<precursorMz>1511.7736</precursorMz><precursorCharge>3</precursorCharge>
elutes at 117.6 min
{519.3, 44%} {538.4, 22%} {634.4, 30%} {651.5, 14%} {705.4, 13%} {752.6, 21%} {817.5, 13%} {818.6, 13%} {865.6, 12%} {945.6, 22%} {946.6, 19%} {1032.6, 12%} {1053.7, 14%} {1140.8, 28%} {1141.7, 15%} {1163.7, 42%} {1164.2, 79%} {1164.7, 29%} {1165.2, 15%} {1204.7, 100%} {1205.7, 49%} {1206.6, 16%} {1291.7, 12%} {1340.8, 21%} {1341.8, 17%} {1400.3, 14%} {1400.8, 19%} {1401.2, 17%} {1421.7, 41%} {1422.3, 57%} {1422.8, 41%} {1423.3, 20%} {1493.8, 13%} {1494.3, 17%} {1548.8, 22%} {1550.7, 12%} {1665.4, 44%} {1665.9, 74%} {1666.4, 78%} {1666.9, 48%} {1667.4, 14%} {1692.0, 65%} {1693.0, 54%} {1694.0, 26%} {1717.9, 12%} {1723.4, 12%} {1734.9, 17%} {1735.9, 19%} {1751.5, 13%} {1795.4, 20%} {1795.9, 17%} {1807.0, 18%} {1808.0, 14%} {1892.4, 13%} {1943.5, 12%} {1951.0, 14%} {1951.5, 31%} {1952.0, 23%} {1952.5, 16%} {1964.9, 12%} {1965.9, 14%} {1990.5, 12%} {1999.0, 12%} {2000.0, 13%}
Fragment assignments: 519.3 (b2), 538.4 (y2), 634.4 (y3-17), 651.5 (y3), 752.6 (y4), 817.5 (b5), 818.6 (b13^2), 865.6 (y5), 945.6 (b6), 1032.6 (b7), 1053.7 (y7), 1140.8 (y8), 1141.7 (y8+i), 1163.7 (y16^2), 1204.7 (b9), 1205.7 (b9+i), 1291.7 (b10), 1340.8 (y10), 1341.8 (y10+i), 1400.3 (y20^2), 1421.7 (b21^2), 1548.8 (b12), 1665.4 (y25^2), 1692.0 (y13), 1693.0 (y13+i), 1717.9 (b14-17), 1734.9 (b14), 1735.9 (b14+i), 1751.5 (y27^2), 1807.0 (y14), 1808.0 (y14+i), 1951.5 (y31^2), 1964.9 (b16), 1965.9 (b16+i), 1999.0 (b32^2 or y32-18^2)
Proposed sequence: (itraq8)-VDNALQSGN(deam)SQESVTEQDSK(itraq8)DSTYSLSSTLTLSK(itraq8)
Confidence: more likely than not
Lower-ranked matches: (itraq8)-VDN(deam)ALQSGNSQESVTEQDSK(itraq8)DSTYSLSSTLTLSK(itraq8), less likely
The site of the modification is ambiguous.

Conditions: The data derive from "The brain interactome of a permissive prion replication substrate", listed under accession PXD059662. The sample is from Mus musculus. Conditions of this sample: material: brain; treatment: in vivo formaldehyde crosslinking (transcardiac perfusion); extract: anti-PrP immunoprecipitation eluate (HuM-D18 Fab), tryptic peptides. The peptides result from digestion with trypsin. The mass spectrometer used was Orbitrap Fusion, with CID as the fragmentation method. Expect fragment mass errors of up to 0.5 m/z.